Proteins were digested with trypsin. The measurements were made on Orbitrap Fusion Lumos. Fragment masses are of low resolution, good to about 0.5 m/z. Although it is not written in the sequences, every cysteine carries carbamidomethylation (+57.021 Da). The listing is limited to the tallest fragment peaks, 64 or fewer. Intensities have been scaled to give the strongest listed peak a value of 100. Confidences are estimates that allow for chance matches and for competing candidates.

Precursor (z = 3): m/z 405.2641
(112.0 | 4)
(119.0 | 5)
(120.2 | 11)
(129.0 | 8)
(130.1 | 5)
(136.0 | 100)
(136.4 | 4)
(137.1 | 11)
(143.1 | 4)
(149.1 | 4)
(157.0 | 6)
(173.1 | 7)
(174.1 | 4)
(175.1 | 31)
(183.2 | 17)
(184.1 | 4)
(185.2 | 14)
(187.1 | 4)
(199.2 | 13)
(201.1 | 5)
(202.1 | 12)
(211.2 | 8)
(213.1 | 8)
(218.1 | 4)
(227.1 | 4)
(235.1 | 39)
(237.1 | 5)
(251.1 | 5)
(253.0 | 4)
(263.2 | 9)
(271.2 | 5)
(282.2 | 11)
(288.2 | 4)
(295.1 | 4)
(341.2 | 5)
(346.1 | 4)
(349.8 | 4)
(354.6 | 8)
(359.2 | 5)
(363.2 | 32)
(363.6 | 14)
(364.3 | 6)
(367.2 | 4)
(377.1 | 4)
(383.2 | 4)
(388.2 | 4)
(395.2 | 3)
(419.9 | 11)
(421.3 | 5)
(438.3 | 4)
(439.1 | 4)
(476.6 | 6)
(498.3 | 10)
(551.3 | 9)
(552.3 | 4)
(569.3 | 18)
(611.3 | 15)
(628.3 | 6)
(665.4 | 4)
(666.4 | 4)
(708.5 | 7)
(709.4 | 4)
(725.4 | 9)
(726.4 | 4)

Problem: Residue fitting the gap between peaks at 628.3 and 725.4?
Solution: gap=97.1; residue=proline (P); residue mass=97.1

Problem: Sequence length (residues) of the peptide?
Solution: 10 residues long.

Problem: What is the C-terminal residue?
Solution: R (arginine).

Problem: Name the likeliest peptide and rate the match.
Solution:
1. YVILPLALRR - probable

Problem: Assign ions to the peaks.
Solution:
ion	m/z
imm Y	136.0
y1	175.1
a2	235.1
b2	263.2
y6^2+	363.2
y7^2+	419.9
y4-17	498.3
y5	628.3
y6	725.4
y6 isotope	726.4

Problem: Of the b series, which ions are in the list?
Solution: b2.

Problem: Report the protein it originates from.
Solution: Glutamine transport system permease protein GlnP (glnP, P0AEQ8), residues 137 to 146.

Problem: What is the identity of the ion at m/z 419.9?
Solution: That peak, m/z 419.9, is y7^2+: the last 7 residues (LPLALRR), charge 2+.